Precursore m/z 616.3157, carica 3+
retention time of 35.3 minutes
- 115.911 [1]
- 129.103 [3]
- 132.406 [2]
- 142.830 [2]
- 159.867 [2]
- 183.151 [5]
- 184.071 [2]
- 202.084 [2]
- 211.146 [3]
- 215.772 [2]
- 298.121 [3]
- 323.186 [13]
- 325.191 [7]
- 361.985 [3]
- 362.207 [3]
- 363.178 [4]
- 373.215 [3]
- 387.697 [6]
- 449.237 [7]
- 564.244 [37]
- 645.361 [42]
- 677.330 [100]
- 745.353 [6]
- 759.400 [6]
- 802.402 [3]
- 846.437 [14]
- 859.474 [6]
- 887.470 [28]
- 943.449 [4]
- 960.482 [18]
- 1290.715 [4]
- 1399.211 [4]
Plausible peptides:
1. RYEDLPINSNPVSSQK - 0.99
Error: +1.7 ppm | Share of listed intensity explained: 89% | Taxon: Homo sapiens | Residues whose order the peaks leave open: R1-D4, P11-V12, S14-K16
Fragment annotation:
129.103	y1-H2O
183.151	int(LP-CO)
184.071	int(NS-H2O)
202.084	int(NS)
211.146	int(LP)
323.186	y6^2
325.191	int(PIN)
362.207	y3
387.697	b6^2
449.237	y4
564.244	b4
645.361	y6
677.330	b5
759.400	y7
846.437	y8
859.474	a7
887.470	b7
943.449	y9-NH3
960.482	y9

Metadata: Species: Homo sapiens. The sample was digested using trypsin. Fragmentation: HCD.